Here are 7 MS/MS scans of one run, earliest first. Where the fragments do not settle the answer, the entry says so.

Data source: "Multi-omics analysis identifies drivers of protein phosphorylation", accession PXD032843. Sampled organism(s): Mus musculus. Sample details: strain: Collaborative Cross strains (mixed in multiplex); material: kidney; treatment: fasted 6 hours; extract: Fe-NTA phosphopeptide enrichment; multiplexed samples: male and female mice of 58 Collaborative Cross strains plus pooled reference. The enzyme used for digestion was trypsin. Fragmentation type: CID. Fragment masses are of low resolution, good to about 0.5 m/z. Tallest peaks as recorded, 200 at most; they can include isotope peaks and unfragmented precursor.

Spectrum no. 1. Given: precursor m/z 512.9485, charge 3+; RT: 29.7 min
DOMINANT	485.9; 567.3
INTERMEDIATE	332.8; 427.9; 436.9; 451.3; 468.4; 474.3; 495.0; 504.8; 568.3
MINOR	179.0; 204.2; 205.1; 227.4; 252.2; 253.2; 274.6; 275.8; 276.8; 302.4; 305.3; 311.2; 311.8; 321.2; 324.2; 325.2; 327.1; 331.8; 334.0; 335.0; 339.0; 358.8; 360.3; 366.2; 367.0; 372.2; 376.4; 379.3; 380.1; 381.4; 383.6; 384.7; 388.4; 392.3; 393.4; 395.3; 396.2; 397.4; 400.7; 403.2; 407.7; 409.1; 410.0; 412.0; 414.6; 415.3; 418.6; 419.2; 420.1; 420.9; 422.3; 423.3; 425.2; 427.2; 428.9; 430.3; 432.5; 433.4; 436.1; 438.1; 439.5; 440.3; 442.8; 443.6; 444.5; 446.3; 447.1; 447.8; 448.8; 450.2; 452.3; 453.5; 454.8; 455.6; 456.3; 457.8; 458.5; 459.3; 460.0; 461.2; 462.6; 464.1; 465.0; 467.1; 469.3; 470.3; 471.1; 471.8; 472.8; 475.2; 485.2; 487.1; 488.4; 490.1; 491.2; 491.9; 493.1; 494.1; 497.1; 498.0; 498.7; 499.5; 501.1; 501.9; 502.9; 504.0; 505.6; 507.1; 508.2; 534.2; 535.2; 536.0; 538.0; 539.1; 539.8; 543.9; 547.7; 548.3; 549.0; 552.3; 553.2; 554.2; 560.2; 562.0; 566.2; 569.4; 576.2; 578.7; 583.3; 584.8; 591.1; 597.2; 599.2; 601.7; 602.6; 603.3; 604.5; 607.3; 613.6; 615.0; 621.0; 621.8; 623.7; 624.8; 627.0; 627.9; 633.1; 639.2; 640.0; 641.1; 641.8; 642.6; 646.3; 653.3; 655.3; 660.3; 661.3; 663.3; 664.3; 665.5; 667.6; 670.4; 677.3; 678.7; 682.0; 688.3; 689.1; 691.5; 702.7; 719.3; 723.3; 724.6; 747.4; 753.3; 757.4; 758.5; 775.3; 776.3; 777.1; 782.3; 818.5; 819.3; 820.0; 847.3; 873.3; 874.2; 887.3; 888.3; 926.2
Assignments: 332.8 b3++; 381.4 b4++; 410.0 b5++; 436.9 y6-H3PO4++ or y5++; 444.5 b6-H3PO4++; 451.3 y1; 452.3 y1 isotope; 468.4 b1; 469.3 b1 isotope; 485.9 y6++; 495.0 b7-H3PO4++; 507.1 precursor-H2O+++; 552.3 y2; 553.2 y2 isotope; 567.3 b2; 568.3 b2 isotope; 775.3 y5-H3PO4; 776.3 y5-H3PO4 isotope; 818.5 b5; 819.3 b5 isotope
Assignment: [TMTpro]-YVPPGS[Phospho]TK[TMTpro]
Match confidence: high
Alternatives: nothing close
Calculated monoisotopic mass: 1535.8246 Da
Source protein: Mucin-1 (Muc1, Q02496)

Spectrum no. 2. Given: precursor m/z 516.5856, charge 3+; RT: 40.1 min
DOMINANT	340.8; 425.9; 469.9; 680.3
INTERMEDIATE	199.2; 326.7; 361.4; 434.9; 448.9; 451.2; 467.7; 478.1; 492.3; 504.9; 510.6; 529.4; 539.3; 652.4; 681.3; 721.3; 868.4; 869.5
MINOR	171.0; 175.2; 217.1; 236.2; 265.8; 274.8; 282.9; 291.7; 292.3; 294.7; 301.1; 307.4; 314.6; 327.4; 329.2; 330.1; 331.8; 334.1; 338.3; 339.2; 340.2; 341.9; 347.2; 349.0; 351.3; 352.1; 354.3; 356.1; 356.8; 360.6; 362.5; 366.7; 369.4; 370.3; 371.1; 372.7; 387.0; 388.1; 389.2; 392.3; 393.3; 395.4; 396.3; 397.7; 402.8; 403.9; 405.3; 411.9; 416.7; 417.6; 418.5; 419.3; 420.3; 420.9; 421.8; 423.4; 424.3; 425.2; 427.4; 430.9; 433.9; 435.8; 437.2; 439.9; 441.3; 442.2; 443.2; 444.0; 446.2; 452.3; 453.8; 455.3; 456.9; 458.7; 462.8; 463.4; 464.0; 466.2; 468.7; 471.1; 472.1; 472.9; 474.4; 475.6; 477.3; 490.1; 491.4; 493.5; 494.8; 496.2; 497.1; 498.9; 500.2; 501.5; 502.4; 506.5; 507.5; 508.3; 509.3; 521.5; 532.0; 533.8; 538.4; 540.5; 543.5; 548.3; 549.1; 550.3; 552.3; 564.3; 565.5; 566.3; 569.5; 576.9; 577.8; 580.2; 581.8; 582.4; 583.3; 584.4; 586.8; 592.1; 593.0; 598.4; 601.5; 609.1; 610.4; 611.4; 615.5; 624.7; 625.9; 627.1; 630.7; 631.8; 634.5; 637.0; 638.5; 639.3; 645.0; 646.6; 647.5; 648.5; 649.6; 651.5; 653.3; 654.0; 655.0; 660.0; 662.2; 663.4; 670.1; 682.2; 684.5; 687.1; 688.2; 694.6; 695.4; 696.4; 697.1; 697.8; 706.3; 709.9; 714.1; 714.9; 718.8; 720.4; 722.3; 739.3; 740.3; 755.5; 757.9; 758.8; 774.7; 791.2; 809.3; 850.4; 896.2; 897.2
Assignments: 326.7 b3++; 329.2 y3; 340.8 y6++; 370.3 b4++; 405.3 y7++; 425.9 b5-H2O++; 434.9 b5++; 448.9 y8++; 478.1 y4-H2O; 496.2 y4; 510.6 precursor-H2O+++; 539.3 b2; 540.5 b2 isotope; 652.4 b3; 653.3 b3 isotope; 680.3 y6; 681.3 y6 isotope; 721.3 b4-H2O; 722.3 b4-H2O isotope; 739.3 b4; 740.3 b4 isotope; 868.4 b5; 869.5 b5 isotope
Assignment: [TMTpro]-SFLSEPSS[Phospho]PGR
Match confidence: very high
Alternatives: nothing close
Calculated monoisotopic mass: 1546.7353 Da
Source protein: Protein virilizer homolog (Virma, A2AIV2)

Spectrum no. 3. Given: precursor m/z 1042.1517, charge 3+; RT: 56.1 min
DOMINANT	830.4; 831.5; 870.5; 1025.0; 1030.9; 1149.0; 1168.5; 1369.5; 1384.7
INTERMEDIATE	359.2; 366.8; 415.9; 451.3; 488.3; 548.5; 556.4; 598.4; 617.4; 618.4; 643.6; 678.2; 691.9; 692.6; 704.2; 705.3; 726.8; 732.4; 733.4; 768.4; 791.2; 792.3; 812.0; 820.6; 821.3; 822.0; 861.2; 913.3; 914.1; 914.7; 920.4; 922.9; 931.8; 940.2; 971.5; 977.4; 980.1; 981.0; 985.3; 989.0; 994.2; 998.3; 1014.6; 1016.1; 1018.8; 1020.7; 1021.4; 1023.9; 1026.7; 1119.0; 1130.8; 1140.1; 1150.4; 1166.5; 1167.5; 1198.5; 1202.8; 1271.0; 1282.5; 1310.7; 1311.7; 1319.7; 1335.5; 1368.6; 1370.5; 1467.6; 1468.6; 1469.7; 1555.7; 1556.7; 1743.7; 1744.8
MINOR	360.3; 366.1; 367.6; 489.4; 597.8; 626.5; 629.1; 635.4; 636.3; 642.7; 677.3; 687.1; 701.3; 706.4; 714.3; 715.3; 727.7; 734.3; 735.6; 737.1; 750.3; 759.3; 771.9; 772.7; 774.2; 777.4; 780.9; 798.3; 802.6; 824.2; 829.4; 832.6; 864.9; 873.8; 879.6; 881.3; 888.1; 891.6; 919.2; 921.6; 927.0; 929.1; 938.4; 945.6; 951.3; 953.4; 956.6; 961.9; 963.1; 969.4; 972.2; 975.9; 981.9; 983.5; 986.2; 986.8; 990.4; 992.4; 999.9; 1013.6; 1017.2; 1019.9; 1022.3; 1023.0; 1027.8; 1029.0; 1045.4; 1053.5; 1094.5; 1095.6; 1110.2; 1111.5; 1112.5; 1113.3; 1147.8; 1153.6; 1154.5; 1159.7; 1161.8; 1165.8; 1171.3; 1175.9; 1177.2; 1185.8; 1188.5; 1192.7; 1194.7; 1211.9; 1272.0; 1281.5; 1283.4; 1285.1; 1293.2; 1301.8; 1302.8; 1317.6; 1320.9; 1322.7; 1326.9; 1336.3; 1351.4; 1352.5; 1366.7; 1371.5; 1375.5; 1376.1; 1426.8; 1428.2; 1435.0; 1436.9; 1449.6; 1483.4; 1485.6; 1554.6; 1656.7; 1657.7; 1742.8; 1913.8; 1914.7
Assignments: 359.2 y3; 360.3 y3 isotope; 366.8 b4-H3PO4++; 488.3 y4; 556.4 b7++; 617.4 y5 or b3-H3PO4; 691.9 b10++; 704.2 y6; 715.3 b3; 732.4 b4-H3PO4; 733.4 b4-H3PO4 isotope; 737.1 b12-H3PO4++; 791.2 y7; 830.4 b4; 831.5 b4 isotope; 873.8 b15-H3PO4++; 938.4 y8; 980.1 b16++; 998.3 b6; 1013.6 b7-H3PO4; 1094.5 b7-NH3 or b18++; 1111.5 b7; 1166.5 y10; 1167.5 b19++; 1194.7 b8-H2O; 1281.5 y11; 1368.6 y12; 1426.8 b25-H3PO4++; 1467.6 y13; 1468.6 y13 isotope; 1554.6 y14; 1657.7 b13; 1742.8 y16
Assignment: [TMTpro]-RS[Phospho]SDPALTGLSTSVSDNNFSSEEPSR
Match confidence: very low
Alternatives: [TMTpro]-RSS[Phospho]DPALTGLSTSVSDNNFSSEEPSR (very low); [TMTpro]-RSSDPALT[Phospho]GLSTSVSDNNFSSEEPSR (very low); [TMTpro]-RSSDPALTGLS[Phospho]TSVSDNNFSSEEPSR (very low)
Source protein: Partitioning defective 3 homolog (Pard3, Q99NH2)

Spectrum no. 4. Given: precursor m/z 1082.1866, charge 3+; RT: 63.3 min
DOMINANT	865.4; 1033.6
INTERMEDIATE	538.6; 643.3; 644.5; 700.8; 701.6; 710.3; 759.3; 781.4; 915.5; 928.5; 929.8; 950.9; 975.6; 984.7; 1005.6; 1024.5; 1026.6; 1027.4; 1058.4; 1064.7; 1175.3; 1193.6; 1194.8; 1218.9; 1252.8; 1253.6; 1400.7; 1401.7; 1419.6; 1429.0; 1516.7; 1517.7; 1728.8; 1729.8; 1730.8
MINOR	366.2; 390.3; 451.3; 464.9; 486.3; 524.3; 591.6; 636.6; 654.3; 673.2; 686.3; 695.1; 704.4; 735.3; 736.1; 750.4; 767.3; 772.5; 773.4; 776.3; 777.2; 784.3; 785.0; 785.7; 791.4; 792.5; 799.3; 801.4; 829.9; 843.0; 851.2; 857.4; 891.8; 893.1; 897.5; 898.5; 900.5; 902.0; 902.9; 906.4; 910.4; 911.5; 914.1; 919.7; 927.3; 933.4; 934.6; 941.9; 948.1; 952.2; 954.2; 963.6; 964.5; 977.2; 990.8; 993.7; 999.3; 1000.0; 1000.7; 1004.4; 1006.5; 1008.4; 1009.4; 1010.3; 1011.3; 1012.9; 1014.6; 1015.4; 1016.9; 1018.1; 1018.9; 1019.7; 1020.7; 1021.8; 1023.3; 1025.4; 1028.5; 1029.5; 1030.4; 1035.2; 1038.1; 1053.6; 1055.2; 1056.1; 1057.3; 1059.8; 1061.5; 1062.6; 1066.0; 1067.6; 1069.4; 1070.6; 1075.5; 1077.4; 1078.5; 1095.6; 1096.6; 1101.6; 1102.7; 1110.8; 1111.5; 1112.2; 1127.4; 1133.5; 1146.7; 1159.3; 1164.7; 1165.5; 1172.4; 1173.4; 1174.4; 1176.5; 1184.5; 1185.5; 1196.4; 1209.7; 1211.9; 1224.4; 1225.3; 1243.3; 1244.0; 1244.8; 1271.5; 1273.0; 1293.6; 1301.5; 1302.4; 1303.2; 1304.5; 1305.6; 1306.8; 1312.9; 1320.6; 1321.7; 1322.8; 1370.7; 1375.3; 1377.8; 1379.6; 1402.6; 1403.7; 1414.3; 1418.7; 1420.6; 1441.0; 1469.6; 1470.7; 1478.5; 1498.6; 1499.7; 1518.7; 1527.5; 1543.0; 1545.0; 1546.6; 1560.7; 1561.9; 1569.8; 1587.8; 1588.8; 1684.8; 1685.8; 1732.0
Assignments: 390.3 y3; 538.6 b7++; 636.6 b9++; 643.3 y6; 644.5 y6 isotope; 700.8 b10++; 704.4 b4; 710.3 y13++; 759.3 y14++; 791.4 b5; 792.5 b5 isotope; 799.3 y8-H3PO4; 865.4 b13++; 928.5 b6; 1026.6 b16++; 1095.6 y11-H3PO4; 1193.6 y11; 1252.8 b21-H3PO4++; 1253.6 b9-H2O; 1400.7 b10; 1401.7 b10 isotope; 1419.6 y13; 1420.6 y13 isotope; 1516.7 y14; 1560.7 b11; 1587.8 y15; 1588.8 y15 isotope; 1684.8 y16; 1685.8 y16 isotope; 1728.8 b13
Assignment: [TMTpro]-ANTLSHFPVEC[Carbamidomethyl]PAPPEPAQSS[Phospho]PGVSQR
Match confidence: high
Alternatives: [TMTpro]-ANTLSHFPVEC[Carbamidomethyl]PAPPEPAQS[Phospho]SPGVSQR (very low)
Calculated monoisotopic mass: 3243.5345 Da
Source protein: TBC1 domain family member 1 (Tbc1d1, Q60949)

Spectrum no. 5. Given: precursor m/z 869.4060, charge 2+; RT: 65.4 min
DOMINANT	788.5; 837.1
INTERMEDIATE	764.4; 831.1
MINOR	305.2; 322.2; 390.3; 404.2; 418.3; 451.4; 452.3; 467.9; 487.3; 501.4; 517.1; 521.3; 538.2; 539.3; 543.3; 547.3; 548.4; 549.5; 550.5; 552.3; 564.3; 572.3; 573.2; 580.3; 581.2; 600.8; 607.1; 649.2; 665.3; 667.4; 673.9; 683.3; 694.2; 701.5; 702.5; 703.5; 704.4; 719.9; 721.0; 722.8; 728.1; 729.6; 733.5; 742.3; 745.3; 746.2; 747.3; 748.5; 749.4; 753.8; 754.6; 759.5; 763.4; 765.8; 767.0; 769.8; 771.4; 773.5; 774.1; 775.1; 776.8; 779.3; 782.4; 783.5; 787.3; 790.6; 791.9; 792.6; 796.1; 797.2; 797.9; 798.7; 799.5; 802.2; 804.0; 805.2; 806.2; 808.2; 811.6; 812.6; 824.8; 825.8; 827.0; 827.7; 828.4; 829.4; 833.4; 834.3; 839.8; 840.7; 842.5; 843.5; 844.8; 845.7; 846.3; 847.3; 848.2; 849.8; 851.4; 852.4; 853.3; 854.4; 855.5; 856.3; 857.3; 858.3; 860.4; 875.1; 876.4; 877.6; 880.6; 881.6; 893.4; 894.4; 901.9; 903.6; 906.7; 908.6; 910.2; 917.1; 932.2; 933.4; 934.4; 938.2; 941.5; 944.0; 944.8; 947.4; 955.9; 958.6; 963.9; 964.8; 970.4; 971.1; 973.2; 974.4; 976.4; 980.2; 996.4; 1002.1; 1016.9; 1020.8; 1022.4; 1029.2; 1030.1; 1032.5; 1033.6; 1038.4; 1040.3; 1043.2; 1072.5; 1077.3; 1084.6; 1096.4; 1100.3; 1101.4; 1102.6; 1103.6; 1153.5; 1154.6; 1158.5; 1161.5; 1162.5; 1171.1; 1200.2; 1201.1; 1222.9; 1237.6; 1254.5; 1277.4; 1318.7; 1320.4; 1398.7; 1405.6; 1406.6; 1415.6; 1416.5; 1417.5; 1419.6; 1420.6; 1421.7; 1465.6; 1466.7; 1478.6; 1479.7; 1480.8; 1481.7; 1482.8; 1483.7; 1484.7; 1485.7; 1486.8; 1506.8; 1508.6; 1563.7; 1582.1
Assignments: 322.2 y2; 418.3 b1; 451.4 y3; 452.3 y3 isotope; 487.3 b2-H3PO4; 538.2 y4; 539.3 y4 isotope; 747.3 y6-NH3; 748.5 y6-NH3 isotope; 764.4 y6; 860.4 precursor-H2O++; 974.4 b5; 1102.6 b7-H3PO4; 1103.6 b7-H3PO4 isotope; 1153.5 y9; 1154.6 y9 isotope; 1318.7 b9-H3PO4
Assignment: [TMTpro]-LS[Phospho]LM[Oxidation]EPESEFR
Match confidence: high
Alternatives: nothing close
Calculated monoisotopic mass: 1736.8017 Da
Source protein: Perilipin-1 (Plin1, Q8CGN5)

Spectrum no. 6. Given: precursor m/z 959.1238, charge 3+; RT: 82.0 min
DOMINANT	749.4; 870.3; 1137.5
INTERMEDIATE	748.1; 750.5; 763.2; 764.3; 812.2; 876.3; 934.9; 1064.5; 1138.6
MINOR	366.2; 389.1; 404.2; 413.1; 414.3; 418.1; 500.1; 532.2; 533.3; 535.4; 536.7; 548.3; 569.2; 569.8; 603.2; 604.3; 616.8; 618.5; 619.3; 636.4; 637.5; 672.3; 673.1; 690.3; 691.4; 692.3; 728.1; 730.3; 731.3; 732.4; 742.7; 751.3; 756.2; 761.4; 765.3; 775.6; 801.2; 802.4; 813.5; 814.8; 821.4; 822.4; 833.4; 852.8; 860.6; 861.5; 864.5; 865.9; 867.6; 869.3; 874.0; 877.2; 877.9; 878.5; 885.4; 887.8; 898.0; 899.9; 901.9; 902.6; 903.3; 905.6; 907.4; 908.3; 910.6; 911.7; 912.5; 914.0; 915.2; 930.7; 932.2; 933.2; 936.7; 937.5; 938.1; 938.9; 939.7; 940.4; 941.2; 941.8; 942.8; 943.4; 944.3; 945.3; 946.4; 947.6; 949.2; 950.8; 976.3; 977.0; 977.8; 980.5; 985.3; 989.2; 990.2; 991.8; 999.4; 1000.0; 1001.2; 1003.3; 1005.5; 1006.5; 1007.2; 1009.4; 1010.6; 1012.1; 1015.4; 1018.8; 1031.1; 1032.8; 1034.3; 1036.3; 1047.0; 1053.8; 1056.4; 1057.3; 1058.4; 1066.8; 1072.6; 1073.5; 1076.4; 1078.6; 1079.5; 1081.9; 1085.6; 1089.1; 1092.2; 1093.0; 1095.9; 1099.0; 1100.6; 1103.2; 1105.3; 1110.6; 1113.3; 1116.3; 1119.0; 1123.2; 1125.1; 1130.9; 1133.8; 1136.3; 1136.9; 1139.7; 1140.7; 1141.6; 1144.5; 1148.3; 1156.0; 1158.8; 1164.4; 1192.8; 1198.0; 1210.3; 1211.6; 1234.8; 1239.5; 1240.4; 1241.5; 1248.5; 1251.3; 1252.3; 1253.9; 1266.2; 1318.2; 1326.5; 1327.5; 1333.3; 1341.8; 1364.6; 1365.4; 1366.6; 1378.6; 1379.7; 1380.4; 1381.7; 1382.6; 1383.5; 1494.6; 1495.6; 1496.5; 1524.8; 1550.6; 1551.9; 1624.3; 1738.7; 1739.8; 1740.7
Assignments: 532.2 y5; 533.3 y5 isotope; 603.2 y6; 604.3 y6 isotope; 636.4 b3; 637.5 b3 isotope; 731.3 b4-H2O; 748.1 y14++; 749.4 b4; 750.5 b4 isotope; 763.2 y7; 764.3 y7 isotope; 812.2 y15-H2O++; 821.4 y15++; 870.3 y16++; 876.3 y8; 877.2 y8 isotope; 901.9 b14-H3PO4++; 1009.4 b6; 1010.6 b6 isotope; 1137.5 b7; 1138.6 b7 isotope; 1326.5 y12; 1364.6 b9-NH3; 1365.4 b9-NH3 isotope; 1381.7 b9; 1382.6 b9 isotope; 1494.6 y14; 1495.6 y14 isotope; 1738.7 y16
Assignment: [TMTpro]-VMTIPYQPM[Oxidation]PASS[Phospho]PVIC[Carbamidomethyl]AGGQDR
Match confidence: high
Alternatives: nothing close
Calculated monoisotopic mass: 2874.3440 Da
Source protein: Poly(rC)-binding protein 1 (Pcbp1, P60335)

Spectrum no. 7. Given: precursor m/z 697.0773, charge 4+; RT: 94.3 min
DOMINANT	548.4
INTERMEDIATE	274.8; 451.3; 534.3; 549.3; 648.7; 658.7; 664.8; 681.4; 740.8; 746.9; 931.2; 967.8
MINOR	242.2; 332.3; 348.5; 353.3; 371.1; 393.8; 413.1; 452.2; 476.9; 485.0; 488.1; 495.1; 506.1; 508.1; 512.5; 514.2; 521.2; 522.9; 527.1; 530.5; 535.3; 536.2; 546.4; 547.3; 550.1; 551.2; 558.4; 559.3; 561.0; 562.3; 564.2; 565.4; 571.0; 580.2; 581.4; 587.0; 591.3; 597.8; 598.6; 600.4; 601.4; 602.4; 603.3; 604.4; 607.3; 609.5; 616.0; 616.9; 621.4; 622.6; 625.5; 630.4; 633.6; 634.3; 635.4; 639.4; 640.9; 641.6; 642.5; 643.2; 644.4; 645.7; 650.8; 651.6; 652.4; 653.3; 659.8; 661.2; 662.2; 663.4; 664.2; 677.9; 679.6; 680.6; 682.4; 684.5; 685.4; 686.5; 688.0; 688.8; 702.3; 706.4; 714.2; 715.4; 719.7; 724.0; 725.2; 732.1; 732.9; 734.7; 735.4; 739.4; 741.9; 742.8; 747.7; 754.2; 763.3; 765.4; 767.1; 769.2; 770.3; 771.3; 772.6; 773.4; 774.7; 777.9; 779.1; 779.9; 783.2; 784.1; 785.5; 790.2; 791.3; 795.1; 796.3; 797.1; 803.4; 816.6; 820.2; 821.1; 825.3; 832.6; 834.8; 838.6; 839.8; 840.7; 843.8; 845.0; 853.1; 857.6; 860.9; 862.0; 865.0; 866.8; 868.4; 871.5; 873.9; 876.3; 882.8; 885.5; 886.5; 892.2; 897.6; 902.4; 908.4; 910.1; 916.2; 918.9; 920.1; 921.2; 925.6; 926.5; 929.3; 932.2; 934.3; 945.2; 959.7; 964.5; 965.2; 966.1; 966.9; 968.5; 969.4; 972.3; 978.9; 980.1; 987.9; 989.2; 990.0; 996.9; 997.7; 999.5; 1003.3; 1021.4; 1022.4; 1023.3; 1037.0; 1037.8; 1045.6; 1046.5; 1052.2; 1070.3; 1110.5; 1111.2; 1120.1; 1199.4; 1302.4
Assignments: 274.8 y2++; 371.1 b3; 451.3 y1; 452.2 y1 isotope; 534.3 b4; 535.3 b4 isotope; 548.4 y2; 549.3 y2 isotope; 591.3 b5; 664.8 y10-H3PO4++; 742.8 y11++; 791.3 b7; 968.5 y6
Assignment: [Acetyl]-SLQYGAEETPLAGS[Phospho]YGAADSFPK[TMTpro]
Match confidence: moderate
Alternatives: [Acetyl]-SLQYGAEETPLAGSY[Phospho]GAADSFPK[TMTpro] (very low)
Source protein: Ras-related GTP-binding protein C (Rragc, Q99K70)